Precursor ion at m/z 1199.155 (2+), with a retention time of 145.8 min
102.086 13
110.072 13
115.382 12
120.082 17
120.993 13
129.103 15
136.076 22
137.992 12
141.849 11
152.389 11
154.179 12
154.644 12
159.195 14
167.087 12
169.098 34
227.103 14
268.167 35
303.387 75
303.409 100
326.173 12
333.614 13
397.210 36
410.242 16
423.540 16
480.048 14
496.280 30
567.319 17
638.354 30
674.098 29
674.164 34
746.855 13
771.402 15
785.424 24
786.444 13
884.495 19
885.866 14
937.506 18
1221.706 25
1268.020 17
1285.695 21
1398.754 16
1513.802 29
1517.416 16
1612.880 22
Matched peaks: 1285.695 (y11); 1513.802 (y13 +DI); 1612.880 (y14 +V); 326.173 (b3 +IDP); 397.210 (b4 +A); 496.280 (b5 +V); 567.319 (b6 +A); 638.354 (b7 +A); 785.424 (b8 +F); 884.495 (b9 +V); 129.103 (y1-H2O); 1221.706 (y11-CH4SO); 268.167 (int. PAV); 410.242 (int. PAVAA); 110.072 (imm(H)); 120.082 (imm(F))
Candidates:
#1 IDPAVAAFVDIHNTLVNSLM[Oxidation]IK (90%)
Mods: oxidation on M20
Formula: C108H177N27O32S
Theoretical neutral mass: 2396.2774 Da
Matched intensity: 38%

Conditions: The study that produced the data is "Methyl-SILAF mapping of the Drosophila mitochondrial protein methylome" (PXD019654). The sample was obtained from Drosophila melanogaster. The peptides come from proteins digested with trypsin. Fragmented using HCD.